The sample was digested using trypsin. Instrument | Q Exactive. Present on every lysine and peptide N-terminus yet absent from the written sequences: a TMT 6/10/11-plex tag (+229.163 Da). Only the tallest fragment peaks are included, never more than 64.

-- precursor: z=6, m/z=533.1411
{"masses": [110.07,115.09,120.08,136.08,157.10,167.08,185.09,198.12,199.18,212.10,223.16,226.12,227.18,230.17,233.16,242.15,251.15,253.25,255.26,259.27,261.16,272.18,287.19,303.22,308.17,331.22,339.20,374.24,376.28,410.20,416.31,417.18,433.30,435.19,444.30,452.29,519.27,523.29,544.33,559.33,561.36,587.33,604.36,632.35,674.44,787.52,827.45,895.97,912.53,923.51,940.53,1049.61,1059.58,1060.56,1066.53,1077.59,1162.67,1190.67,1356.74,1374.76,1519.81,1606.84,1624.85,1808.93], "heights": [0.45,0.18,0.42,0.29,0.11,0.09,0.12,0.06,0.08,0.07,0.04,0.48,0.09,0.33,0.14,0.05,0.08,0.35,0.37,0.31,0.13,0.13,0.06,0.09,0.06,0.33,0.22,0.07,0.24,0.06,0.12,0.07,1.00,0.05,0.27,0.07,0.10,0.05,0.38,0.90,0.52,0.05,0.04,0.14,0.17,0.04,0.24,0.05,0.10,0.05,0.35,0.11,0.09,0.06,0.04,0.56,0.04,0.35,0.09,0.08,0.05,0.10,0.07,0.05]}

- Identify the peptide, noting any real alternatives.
  TIDPNGLHLPSYSPSPQLIFIIQGK
Estimated confidence: 0.99

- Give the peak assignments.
  376.28: y1; 433.30: y2; 561.36: y3; 674.44: y4; 787.52: y5; 331.22: b1; 444.30: b2; 559.33: b3; 827.45: b6; 940.53: b7; 1077.59: b8; 1190.67: b9; 1374.76: b11; 1624.85: b13; 1808.93: b15; 544.33: y3-NH3; 923.51: b7-NH3; 1059.58: b8-H2O; 1060.56: b8-NH3; 587.33: b9-NH3 2+; 1356.74: b11-H2O; 1519.81: b12-H2O; 1606.84: b13-H2O; 895.97: b15-H2O 2+; 303.22: a1; 416.31: a2; 912.53: a7; 1162.67: a9; 157.10: PS-CO internal; 167.08: PS-H2O internal; 185.09: PS internal; 198.12: PQ-CO internal; 199.18: LI-CO internal; 212.10: PN internal; 223.16: LH-CO internal; 226.12: PQ internal; 227.18: LI internal; 233.16: IF-CO internal; 242.15: QL internal; 251.15: LH internal; 261.16: IF internal; 308.17: GLH internal; 339.20: PQL internal; 374.24: LIF internal; 410.20: PSPQ internal; 435.19: PSYS internal; 452.29: PQLI internal; 519.27: PNGLH internal; 523.29: PSPQL internal; 632.35: PNGLHL internal; 110.07: H immonium; 120.08: F immonium; 136.08: Y immonium; 230.17: cleaved tag

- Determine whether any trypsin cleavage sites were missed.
  None present.